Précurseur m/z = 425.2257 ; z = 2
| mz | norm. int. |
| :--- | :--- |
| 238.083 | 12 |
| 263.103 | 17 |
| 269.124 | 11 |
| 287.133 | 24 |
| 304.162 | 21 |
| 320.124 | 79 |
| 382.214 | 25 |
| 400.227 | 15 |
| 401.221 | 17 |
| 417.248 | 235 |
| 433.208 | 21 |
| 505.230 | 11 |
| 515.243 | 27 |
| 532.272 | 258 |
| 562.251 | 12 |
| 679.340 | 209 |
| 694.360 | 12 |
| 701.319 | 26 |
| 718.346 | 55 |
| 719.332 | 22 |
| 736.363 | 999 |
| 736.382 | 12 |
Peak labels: y2 = 304.162, y3 = 417.248, y4 = 532.272, y5 = 679.340, y6 = 736.363, b4 = 433.208, y2-NH3 = 287.133, y4-NH3 = 515.243, y6-H2O = 718.346, y6-NH3 = 719.332, internal FD = 263.103, internal GFD = 320.124, internal FDLE = 505.230
Sequences that fit:
#1 IGFDLER (near certain)
Formula: C38H60N10O12
Share of listed intensity explained: 93%
Backbone bonds with an ion: 5 of 6
Protein: Phenylalanine-4-hydroxylase (phhA, Q9A7V7)
Order not fixed by the main ion series: E6-R7

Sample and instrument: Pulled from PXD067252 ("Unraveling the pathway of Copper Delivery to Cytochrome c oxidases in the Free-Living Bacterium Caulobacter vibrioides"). Sample origin: Caulobacter vibrioides NA1000. Recorded for this sample: strain: NA1000; material: whole cells. Proteolytic enzyme: trypsin. What were the spectra measured on? timsTOF Pro.